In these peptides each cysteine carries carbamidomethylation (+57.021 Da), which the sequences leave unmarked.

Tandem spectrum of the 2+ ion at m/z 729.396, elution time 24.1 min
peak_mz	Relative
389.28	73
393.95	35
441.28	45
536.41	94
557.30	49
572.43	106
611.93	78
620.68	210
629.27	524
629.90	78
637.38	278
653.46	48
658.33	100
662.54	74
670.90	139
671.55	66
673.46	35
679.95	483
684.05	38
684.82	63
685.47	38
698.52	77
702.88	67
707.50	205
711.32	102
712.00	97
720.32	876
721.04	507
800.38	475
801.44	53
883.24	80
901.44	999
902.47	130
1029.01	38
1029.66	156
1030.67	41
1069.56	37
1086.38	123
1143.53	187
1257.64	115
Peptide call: VTNGGKTYTFTLR - very high, 99%
Mods: none; Bond coverage: 10 of 12; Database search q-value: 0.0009; Taxon: Lactiplantibacillus plantarum; Measured neutral mass: 1456.777 Da
Peak assignments:
389.28	y3
536.41	y4
557.30	b6
572.43	y10(2+)
629.27	y11(2+)
637.38	y5
658.33	b7
670.90	y12-18(2+)
679.95	y12(2+)
720.32	parent-18(2+)
800.38	y6
801.44	y6 isotope
901.44	y7
902.47	y7 isotope
1029.66	y8
1030.67	y8 isotope
1086.38	y9
1143.53	y10
1257.64	y11

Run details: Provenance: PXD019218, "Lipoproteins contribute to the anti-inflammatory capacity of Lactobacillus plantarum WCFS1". The sample comes from Lactiplantibacillus plantarum WCFS1. Lactobacillus plantarum WCFS1 wild type and its lgt (prolipoprotein diacylglyceryl transferase) deletion mutant were compared by proteomics of culture supernatant proteins. The aim was to see how loss of lipoprotein acylation changes the secreted proteins, including release of lipoproteins. Sample details: strain: WCFS1; material: culture supernatant proteins; medium: chemically defined medium; extract: TCA precipitation, SDS-PAGE gel slices; genotype: lgt deletion mutant; fraction: gel slice 5. Peptides were generated by digestion with trypsin. Mass spectrometer LTQ Orbitrap, fragmentation CID. Expect fragment mass errors of up to 0.5 m/z.